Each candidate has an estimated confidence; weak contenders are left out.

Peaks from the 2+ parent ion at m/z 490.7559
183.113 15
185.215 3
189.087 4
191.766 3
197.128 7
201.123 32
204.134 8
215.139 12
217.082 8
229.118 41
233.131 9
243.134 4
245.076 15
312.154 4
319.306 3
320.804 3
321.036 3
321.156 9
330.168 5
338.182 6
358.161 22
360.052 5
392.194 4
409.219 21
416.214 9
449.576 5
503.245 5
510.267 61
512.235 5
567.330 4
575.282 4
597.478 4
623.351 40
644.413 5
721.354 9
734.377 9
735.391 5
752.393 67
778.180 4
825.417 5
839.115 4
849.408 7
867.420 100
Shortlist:
- IDELTAYR: 99%
Chemical formula: C43H69N11O15
Theoretical neutral mass: 979.4975 Da
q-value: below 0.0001
Order not fixed by the main ion series: Y7-R8
Ion assignments:
183.113 15 none
185.215 3 none
189.087 4 none
191.766 3 none
197.128 7 int LT-H2O
201.123 32 a2
204.134 8 none
215.139 12 int LT
217.082 8 int DE-CO
229.118 41 b2
233.131 9 none
243.134 4 int EL
245.076 15 int DE
312.154 4 none
319.306 3 none
320.804 3 none
321.036 3 none
321.156 9 y2-NH3
330.168 5 a3
338.182 6 y2
358.161 22 b3
360.052 5 none
392.194 4 y3-NH3
409.219 21 y3
416.214 9 none
449.576 5 none
503.245 5 none
510.267 61 y4
512.235 5 none
567.330 4 none
575.282 4 none
597.478 4 none
623.351 40 y5
644.413 5 none
721.354 9 none
734.377 9 y6-H2O
735.391 5 none
752.393 67 y6
778.180 4 none
825.417 5 none
839.115 4 none
849.408 7 y7-H2O
867.420 100 y7

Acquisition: This sample is of Chlorobaculum tepidum TLS origin. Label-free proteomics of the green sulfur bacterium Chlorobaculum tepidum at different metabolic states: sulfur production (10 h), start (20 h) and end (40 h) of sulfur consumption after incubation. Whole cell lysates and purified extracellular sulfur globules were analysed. Experimental condition: material: whole cell lysate; time: 20 hours post incubation. Digested with trypsin. Fragmented using HCD.